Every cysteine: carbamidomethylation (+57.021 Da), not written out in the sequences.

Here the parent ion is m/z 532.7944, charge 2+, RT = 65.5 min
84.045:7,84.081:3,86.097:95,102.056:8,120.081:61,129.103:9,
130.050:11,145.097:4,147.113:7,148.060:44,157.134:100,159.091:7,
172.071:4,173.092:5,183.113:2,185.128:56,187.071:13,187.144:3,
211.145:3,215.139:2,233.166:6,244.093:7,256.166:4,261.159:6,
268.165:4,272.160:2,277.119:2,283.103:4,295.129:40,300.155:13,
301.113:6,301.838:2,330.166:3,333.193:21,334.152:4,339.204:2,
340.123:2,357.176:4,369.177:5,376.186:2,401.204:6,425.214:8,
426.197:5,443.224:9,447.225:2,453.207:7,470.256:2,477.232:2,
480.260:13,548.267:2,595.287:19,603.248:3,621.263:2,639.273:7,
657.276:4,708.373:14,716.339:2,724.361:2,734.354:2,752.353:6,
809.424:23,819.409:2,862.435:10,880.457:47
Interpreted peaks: 157.134 is a2, 86.097 is immonium L/I, 120.081 is immonium F, 185.128 is b2, 880.457 is y7, 809.424 is y6, 333.193 is y2, 595.287 is y4, 708.373 is y5, 480.260 is y3, 129.103 is y1-H2O, 159.091 is immonium W, 147.113 is y1, 401.204 is internal ATID, 173.092 is internal AT, 145.097 is internal AT-CO, 256.166 is b3, 330.166 is internal TID, 84.081 is immonium K-NH3, 187.144 is internal TI-CO, 376.186 is internal IDF, 339.204 is b4-H2O, 215.139 is internal TI, 477.232 is internal TIDF
Best match: ALATIDFWK (secure)
Error: +3.8 ppm | Share of listed intensity explained: 65% | Bond coverage: 7 of 8 | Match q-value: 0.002 | Protein match: Transketolase (SMACR_04018, A0A8S8ZPE7) | Measured neutral mass: 1063.574 Da

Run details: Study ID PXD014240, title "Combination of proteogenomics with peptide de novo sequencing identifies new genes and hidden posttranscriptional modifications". This sample is of Sordaria macrospora origin. Sample conditions: strain: R19027 (wild type); genotype: wild type; genome: PRJNA391581; material: mycelium; time: 7 days; medium: BMM liquid medium; method: trypsin digestion, pH 8. The peptides come from proteins digested with trypsin.